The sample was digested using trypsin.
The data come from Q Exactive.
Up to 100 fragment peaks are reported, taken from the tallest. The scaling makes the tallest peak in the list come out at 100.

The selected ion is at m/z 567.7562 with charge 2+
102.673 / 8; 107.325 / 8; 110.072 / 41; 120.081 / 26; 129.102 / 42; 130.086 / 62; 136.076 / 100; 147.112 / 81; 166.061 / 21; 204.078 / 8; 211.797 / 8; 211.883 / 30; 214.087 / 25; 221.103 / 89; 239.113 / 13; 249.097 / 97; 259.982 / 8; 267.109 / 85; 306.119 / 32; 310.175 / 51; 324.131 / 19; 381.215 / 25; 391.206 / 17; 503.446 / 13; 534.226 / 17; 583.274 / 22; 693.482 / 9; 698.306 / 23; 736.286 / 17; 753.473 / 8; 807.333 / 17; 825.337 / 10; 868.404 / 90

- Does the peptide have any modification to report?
  No modification to report.

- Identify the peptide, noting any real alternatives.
  EHGLDSDAYK
Match probability: 0.99
Alternatives: none

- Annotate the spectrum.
  136.076 Imm-Y, 249.097 b2-18, 868.404 y8, 267.109 b2, 147.112 y1, 130.086 y1-17, 310.175 y2, 129.102 y1-18, 110.072 Imm-H, 306.119 b3-18, 381.215 y3, 698.306 y6, 583.274 y5, 324.131 b3, 736.286 b7-18, 534.226 b5-18, 807.333 b8-18, 239.113 a2, 825.337 b8

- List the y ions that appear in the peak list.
  y1, y2, y3, y5, y6 and y8.

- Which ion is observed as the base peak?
  It is Imm-Y at m/z 136.076: the immonium ion of tyrosine.

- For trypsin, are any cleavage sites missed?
  Zero.

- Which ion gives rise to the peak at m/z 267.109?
  Peak at m/z 267.109, assigned b2: the first 2 residues (EH), charge 1+.